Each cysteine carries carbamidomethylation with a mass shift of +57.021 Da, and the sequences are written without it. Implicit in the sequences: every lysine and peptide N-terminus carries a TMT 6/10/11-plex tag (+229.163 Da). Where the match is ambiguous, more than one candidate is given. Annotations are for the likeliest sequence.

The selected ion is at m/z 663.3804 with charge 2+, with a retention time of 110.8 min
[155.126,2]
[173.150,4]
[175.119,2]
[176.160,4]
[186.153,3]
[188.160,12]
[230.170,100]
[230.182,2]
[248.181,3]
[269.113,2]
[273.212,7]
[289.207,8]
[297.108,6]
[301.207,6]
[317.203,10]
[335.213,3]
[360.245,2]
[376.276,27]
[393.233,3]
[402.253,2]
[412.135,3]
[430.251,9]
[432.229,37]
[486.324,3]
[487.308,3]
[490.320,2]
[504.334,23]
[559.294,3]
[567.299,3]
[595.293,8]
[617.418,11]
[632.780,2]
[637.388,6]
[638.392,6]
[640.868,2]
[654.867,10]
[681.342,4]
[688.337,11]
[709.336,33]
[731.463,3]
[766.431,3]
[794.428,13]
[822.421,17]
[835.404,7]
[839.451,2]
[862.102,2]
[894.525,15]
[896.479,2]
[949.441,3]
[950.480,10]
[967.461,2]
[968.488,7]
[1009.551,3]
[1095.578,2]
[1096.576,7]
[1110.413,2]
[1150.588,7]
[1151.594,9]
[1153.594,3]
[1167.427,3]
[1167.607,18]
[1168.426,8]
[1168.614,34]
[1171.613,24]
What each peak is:
m/z 376.276: y1 +K
m/z 504.334: y2 +Q
m/z 617.418: y3 +I
m/z 731.463: y4 +N
m/z 894.525: y5 +Y
m/z 1009.551: y6 +D
m/z 317.203: b1 +S
m/z 432.229: b2 +D
m/z 595.293: b3 +Y
m/z 709.336: b4 +N
m/z 822.421: b5 +I
m/z 950.480: b6 +Q
m/z 486.324: y2-18
m/z 487.308: y2-17
m/z 289.207: a1
m/z 567.299: a3
m/z 681.342: a4
m/z 794.428: a5
m/z 654.867: precursor-17^2
m/z 230.170: cleaved tag
Ranked matches:
1. SDYNIQK: 90%
Chemical formula: C53[13C]8H98N12[15N]2O18
Calculated mass: 1324.7393 Da
Error: +5.3 ppm
Matched intensity: 57%
Bond coverage: 6 of 6
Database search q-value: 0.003
Specificity: one end was not made by the enzyme

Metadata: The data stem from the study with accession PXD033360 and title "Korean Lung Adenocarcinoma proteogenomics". Material from Homo sapiens was analysed. Sample details: material: lung tissue; clinical group: never-smoker lung adenocarcinoma without EGFR or ALK alteration; extract: tryptic peptides, high-pH reversed-phase fraction, global proteome; fraction: 15. The proteins underwent trypsin digestion. Run on Q Exactive, fragmented with HCD.